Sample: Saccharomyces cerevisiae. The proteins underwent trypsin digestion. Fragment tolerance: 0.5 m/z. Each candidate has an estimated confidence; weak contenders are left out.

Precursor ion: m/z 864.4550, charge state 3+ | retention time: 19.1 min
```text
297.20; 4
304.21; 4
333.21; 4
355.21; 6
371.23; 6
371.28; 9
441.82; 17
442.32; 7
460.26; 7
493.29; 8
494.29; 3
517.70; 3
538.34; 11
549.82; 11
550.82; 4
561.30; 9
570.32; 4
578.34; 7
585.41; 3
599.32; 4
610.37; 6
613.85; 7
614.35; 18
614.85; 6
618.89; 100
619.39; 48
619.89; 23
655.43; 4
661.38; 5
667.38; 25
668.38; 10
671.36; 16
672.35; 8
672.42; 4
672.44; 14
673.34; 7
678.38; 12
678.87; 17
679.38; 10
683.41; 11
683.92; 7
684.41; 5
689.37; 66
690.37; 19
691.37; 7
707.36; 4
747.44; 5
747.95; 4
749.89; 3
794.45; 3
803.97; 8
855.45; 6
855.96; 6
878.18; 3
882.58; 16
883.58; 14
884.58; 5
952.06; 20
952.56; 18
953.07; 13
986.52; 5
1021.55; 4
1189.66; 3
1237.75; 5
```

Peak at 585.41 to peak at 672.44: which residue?
Gap of 87.03 observed, consistent with residue mass 87.03 for serine (S).

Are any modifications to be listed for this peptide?
Yes, the peptide bears oxidation on M1.

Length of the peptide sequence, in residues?
Residue count: 23.

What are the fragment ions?
371.28 = y3+, 585.41 = y5+, 672.44 = y6+, 882.58 = y8+, 441.82 = y8++, 570.32 = y10++, 618.89 = y11++, 683.41 = y12++, 747.44 = y13++, 803.97 = y14++, 952.06 = y17++, 460.26 = b4+, 561.30 = b5+, 689.37 = b6+, 493.29 = b9++, 549.82 = b10++, 613.85 = b11++, 678.38 = b12++, 855.45 = b15++, 1237.75 = b22++, 655.43 = y6-NH3+, 671.36 = b6-H2O+, 304.21 = a3+, 661.38 = a6+, 673.34 = y6+ isotope, 690.37 = b6+ isotope

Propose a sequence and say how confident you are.
M(ox)ALQTQPAQLQEPQEPLSTLRPV
ID confidence: high, 99%

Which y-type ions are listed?
y3, y5, y6, y8, y10, y11, y12, y13, y14 and y17.

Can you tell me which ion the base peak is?
The signal at m/z 618.89 corresponds to y11++, namely the last 11 residues (PQEPLSTLRPV), charge 2+.

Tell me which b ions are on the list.
b4, b5, b6, b9, b10, b11, b12, b15 and b22.